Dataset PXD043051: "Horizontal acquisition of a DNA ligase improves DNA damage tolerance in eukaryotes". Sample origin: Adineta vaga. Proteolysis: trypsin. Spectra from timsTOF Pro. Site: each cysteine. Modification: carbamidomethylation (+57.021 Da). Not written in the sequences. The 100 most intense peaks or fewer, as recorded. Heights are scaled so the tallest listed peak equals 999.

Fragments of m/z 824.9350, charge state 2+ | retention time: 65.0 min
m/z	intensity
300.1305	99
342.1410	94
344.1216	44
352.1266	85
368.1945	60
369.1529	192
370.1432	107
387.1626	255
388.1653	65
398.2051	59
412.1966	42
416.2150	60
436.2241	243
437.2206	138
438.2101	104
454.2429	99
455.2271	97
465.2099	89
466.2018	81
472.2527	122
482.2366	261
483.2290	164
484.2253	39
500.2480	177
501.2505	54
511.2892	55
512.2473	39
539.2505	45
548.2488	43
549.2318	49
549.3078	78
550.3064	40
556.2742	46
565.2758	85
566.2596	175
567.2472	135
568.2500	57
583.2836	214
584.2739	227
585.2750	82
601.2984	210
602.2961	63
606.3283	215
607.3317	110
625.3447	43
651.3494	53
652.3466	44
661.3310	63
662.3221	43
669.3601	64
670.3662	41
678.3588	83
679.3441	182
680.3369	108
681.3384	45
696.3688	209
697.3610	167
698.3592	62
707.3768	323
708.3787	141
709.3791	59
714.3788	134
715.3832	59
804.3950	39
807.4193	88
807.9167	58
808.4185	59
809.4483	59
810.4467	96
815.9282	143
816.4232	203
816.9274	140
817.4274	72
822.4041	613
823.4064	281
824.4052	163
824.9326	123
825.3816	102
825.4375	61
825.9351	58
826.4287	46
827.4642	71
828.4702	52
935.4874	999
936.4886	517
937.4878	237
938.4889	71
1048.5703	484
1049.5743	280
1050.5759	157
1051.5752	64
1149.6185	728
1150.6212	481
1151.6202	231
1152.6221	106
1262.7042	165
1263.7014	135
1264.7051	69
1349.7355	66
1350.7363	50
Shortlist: {"ANNSLTIIDTGIGMTK": "99%"}
Mods: none | Molecular formula: C69H121N19O25S | Calculated monoisotopic mass: 1647.8502 Da | Intensity explained: 75%
Fragment annotation:
  935.4874 y9
  1149.6185 y11
  822.4041 y8
  936.4886 y9 M+1
  1048.5703 y10
  1150.6212 y11 M+1
  707.3768 y7
  823.4064 y8 M+1
  1049.5743 y10 M+1
  482.2366 b5-H2O
  387.1626 b4
  436.2241 y4
  937.4878 y9 M+2
  1151.6202 y11 M+2
  584.2739 b6-NH3
  606.3283 y6
  583.2836 b6-H2O
  601.2984 b6
  696.3688 b7-H2O
  816.4232 prec-NH3++
  369.1529 b4-H2O
  500.2480 b5
  1262.7042 y12
  824.4052 y8 M+2
  1050.5759 y10 M+2
  815.9282 prec-H2O++
  708.3787 y7 M+1
  816.9274 prec-NH3++ M+1
  1263.7014 y12 M+1
  714.3788 b7
  824.9326 prec++
  472.2527 a5
  607.3317 y6 M+1
  1152.6221 y11 M+3
  300.1305 b3
  585.2750 b6-NH3 M+1
  549.3078 y5
  817.4274 prec-NH3++ M+2
  827.4642 b8
  938.4889 y9 M+3
  1264.7051 y12 M+2
  1349.7355 y13
  388.1653 b4 M+1
  1051.5752 y10 M+3
  602.2961 b6 M+1
  825.4375 prec++ M+1
  416.2150 internal NSLT
  709.3791 y7 M+2
  809.4483 b8-H2O
  715.3832 b7 M+1
  825.9351 prec++ M+2
  501.2505 b5 M+1
  828.4702 b8 M+1
  1350.7363 y13 M+1
  550.3064 y5 M+1
  804.3950 y8-H2O